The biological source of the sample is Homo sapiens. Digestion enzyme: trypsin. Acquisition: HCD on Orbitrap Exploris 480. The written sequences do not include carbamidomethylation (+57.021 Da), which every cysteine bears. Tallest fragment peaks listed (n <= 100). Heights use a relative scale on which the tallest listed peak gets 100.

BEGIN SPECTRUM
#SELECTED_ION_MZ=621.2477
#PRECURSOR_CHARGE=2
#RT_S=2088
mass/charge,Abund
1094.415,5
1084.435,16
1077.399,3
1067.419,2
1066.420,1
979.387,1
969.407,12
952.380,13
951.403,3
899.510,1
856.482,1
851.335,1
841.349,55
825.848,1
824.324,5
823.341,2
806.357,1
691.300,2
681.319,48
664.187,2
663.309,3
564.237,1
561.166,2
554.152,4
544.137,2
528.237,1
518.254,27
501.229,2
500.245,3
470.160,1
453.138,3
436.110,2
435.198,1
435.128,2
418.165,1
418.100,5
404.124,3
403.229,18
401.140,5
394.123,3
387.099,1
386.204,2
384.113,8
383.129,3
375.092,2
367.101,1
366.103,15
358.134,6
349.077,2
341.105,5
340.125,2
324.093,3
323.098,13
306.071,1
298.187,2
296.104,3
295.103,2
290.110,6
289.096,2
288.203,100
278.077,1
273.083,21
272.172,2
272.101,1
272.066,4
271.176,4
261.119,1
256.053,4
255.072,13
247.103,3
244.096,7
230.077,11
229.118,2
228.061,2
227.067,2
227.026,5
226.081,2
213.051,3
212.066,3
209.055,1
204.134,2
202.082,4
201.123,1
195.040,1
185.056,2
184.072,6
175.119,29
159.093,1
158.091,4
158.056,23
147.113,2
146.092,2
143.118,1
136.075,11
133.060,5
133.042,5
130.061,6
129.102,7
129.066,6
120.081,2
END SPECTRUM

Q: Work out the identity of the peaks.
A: 288.20 y2; 841.35 y6; 681.32 y5; 175.12 y1; 518.25 y4; 158.06 b1; 273.08 b2; 403.23 y3; 1084.44 y8; 255.07 b2-H2O; 952.38 y7-NH3; 969.41 y7; 136.08 immonium Y; 384.11 b3-NH3; 130.06 a1; 824.32 y6-NH3; 401.14 b3; 133.04 immonium C(cam); 554.15 int. CYDD; 271.18 y2-NH3; 158.09 y1-NH3; 256.05 b2-NH3; 394.12 int. YDD; 500.25 y4-H2O; 404.12 int. DQC; 663.31 y5-H2O; 383.13 b3-H2O; 951.40 y7-H2O; 561.17 b4; 823.34 y6-H2O; 229.12 int. DI; 386.20 y3-NH3; 501.23 y4-NH3; 289.10 int. QC; 201.12 int. DI-CO; 1066.42 y8-H2O; 159.09 y1-NH3 iso1

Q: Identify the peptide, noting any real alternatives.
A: [+43.0058]-NDQCYDDIR - good

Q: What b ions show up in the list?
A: b1, b2, b3 and b4.

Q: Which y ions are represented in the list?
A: y1, y2, y3, y4, y5, y6, y7 and y8.

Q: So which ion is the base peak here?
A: The annotation at m/z 288.203 is y2, which stands for the last 2 residues (IR), charge 1+.

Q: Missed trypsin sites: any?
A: Missed sites: 0.